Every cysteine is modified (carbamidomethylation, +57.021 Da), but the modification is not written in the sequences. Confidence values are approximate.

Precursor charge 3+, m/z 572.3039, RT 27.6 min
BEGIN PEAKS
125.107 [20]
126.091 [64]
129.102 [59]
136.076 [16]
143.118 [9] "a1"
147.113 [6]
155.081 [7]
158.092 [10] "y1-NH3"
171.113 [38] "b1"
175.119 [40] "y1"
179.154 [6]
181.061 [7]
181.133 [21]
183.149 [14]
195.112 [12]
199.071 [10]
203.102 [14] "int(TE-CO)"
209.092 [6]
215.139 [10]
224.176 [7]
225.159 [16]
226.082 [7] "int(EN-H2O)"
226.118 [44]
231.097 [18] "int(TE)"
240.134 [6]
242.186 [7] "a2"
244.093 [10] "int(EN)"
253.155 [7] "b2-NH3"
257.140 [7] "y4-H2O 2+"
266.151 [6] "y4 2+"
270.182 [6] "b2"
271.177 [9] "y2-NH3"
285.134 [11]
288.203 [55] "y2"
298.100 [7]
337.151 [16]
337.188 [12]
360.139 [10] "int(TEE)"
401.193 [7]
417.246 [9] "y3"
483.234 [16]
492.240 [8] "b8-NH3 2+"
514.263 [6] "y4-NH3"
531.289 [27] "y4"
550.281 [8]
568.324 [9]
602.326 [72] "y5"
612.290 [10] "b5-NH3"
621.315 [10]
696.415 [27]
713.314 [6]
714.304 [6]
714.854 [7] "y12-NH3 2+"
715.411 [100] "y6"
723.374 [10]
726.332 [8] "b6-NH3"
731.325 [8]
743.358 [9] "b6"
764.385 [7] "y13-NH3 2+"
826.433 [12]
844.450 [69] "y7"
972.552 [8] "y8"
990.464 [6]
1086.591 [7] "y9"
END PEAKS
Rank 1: [+42.0106]-KVTEENKELANELR
Confidence in the match: very high
Elemental formula: C72H123N21O27
Monoisotopic mass: 1713.8897 Da
Error: +0.1 ppm
Share of listed intensity explained: 54%
Source protein: Thrombospondin-1 (THBS1, P07996)
Position in protein: 300-313
Precursor neutral mass: 1713.890 Da
Order not fixed by the main ion series: T3-E5

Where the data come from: Source species: Homo sapiens. Conditions of this sample: health: Merkel cell carcinoma; material: extracellular vesicles (exosomes) from cell culture; strain: MCC13. The protease here was trypsin. Precursor fragmentation: HCD.